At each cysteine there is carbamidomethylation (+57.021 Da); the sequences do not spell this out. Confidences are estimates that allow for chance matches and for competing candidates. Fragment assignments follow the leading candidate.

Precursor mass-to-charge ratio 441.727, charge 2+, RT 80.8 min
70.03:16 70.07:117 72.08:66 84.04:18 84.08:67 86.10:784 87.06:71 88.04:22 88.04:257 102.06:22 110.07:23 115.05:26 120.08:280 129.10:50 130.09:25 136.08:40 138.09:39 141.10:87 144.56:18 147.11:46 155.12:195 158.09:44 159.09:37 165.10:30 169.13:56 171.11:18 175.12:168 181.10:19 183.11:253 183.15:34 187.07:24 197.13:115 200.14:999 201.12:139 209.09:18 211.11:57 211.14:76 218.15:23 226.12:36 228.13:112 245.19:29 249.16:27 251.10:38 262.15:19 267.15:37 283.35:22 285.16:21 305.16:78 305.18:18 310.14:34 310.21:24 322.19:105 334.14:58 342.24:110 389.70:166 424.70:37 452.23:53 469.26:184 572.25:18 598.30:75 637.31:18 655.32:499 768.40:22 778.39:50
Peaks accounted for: E-H2O immonium 84.04, L/I immonium 86.10, a1 87.06, E immonium 102.06, F immonium 120.08, y1-NH3 158.09, int(LG) 171.11, y1 175.12, int(GE) 187.07, a2 200.14, b2-NH3 211.11, b2 228.13, b3-H2O 267.15, b3 285.16, y2-NH3 305.16, y2 322.19, int(GEF) 334.14, y3-NH3 452.23, y3 469.26, y4 598.30, y5-H2O 637.31, y5 655.32, y6 768.40
Top hit: NLGEFFR [almost certain]
Mods: none; Elemental formula: C41H59N11O11; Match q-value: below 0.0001; Protein: Phosphatidylserine decarboxylase proenzyme, mitochondrial (PISD, A0A8P4GP24); Location: 132-138; Observed mass: 881.439 Da

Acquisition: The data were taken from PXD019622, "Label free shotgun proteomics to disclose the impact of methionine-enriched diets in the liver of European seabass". The sample derives from Dicentrarchus labrax. Sample details: material: liver; time: 85 days of feeding. The digest was prepared with trypsin. The data come from Q Exactive.